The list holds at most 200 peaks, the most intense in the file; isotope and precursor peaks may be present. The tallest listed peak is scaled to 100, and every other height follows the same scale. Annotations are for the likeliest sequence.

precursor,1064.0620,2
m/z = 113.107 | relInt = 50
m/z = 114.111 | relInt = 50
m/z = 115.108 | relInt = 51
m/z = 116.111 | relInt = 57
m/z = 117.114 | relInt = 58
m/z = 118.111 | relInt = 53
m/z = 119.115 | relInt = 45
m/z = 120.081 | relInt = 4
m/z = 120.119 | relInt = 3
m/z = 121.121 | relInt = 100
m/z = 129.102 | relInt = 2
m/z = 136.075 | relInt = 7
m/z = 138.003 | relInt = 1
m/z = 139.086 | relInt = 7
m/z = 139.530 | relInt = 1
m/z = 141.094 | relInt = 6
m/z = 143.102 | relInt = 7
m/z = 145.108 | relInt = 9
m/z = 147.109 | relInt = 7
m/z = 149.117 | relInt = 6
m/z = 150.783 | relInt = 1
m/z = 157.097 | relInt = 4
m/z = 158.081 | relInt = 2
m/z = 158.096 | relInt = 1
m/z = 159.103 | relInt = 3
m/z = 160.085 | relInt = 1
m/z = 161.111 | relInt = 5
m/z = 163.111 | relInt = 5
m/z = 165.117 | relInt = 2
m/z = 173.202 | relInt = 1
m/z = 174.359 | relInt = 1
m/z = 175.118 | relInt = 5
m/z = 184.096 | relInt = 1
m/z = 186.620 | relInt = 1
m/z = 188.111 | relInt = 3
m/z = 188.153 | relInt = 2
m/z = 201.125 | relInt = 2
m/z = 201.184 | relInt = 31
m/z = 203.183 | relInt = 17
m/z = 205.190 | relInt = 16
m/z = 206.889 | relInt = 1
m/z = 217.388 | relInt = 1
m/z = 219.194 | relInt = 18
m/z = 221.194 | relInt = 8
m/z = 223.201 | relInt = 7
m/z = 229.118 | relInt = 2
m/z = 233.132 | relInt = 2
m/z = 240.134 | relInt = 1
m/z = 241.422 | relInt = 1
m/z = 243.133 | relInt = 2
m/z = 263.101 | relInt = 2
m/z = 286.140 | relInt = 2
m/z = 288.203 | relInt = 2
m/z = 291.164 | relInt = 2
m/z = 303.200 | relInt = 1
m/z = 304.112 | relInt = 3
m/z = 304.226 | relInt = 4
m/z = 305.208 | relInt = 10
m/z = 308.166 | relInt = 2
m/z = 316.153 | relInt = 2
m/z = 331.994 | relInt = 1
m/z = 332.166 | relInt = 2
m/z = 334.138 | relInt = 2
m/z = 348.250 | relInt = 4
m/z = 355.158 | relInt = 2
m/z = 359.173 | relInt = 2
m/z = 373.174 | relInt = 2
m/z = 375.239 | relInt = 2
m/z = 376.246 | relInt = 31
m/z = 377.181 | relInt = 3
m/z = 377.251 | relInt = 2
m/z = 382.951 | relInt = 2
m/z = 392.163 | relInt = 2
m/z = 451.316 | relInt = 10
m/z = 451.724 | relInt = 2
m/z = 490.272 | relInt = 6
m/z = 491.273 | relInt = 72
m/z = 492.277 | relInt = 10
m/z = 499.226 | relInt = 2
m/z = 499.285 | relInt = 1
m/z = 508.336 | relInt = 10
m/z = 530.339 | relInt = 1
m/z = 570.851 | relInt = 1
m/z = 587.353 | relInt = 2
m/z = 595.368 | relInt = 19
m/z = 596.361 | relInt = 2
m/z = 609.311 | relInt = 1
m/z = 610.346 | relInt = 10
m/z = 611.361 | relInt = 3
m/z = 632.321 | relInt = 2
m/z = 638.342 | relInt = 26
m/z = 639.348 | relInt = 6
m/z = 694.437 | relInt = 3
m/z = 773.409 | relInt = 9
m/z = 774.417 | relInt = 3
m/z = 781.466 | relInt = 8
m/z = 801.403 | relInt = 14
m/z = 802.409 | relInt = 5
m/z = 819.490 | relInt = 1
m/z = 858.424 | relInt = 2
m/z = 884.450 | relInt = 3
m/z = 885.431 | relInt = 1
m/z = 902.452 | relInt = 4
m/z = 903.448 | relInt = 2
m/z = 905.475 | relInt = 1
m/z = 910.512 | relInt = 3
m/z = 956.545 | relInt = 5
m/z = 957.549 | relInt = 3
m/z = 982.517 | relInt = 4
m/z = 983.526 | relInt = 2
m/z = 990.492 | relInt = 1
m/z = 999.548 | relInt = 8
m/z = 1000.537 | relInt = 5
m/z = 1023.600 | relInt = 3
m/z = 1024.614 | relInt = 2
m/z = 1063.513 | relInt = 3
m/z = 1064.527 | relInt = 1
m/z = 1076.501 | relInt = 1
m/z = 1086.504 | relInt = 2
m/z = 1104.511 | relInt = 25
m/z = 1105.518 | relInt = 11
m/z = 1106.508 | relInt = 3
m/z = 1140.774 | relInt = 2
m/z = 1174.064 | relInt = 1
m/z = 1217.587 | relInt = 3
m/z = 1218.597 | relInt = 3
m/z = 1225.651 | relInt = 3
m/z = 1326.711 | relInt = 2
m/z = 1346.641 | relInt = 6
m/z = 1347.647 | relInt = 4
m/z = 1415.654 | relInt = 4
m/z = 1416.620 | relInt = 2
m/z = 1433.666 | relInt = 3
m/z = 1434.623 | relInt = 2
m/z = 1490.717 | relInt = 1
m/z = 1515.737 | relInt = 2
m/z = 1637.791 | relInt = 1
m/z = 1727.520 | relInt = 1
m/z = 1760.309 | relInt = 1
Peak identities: 451.316 = y1 | 508.336 = y2 | 595.368 = y3 | 694.437 = y4 | 781.466 = y5 | 910.512 = y6 | 1023.600 = y7 | 1225.651 = y9 | 1326.711 = y10 | 376.246 = b1 | 491.273 = b2 | 638.342 = b3 | 801.403 = b4 | 902.452 = b5 | 1104.511 = b7 | 1217.587 = b8 | 1346.641 = b9 | 1433.666 = b10 | 884.450 = b5-18 | 1086.504 = b7-18 | 1415.654 = b10-18 | 348.250 = a1 | 610.346 = a3 | 773.409 = a4 | 229.118 = internal DL | 243.133 = internal LE | 263.101 = internal DF | 304.112 = internal TSD | 136.075 = imm(Y) | 113.107 = reporter | 114.111 = reporter | 115.108 = reporter | 116.111 = reporter | 117.114 = reporter | 118.111 = reporter | 119.115 = reporter | 120.119 = reporter | 121.121 = reporter | 377.251 = b1 isotope | 492.277 = b2 isotope | 639.348 = b3 isotope | 774.417 = a4 isotope | 802.409 = b4 isotope | 903.448 = b5 isotope | 1105.518 = b7 isotope | 1218.597 = b8 isotope | 1347.647 = b9 isotope
Matches:
1. [iTRAQ8plex]-ADFYTSDLESVSGK[iTRAQ8plex] (secure)
Calculated mass: 2126.0993 Da
Precursor mass error: +4.8 ppm
Cleavages seen: 12 of 13
Taxon: Phaeodactylum tricornutum
Observed mass: 2126.109 Da

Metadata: Source species: Phaeodactylum tricornutum. Experimental condition: material: cells. The protein sample was treated with trypsin for digestion. MS used: LTQ Orbitrap Velos.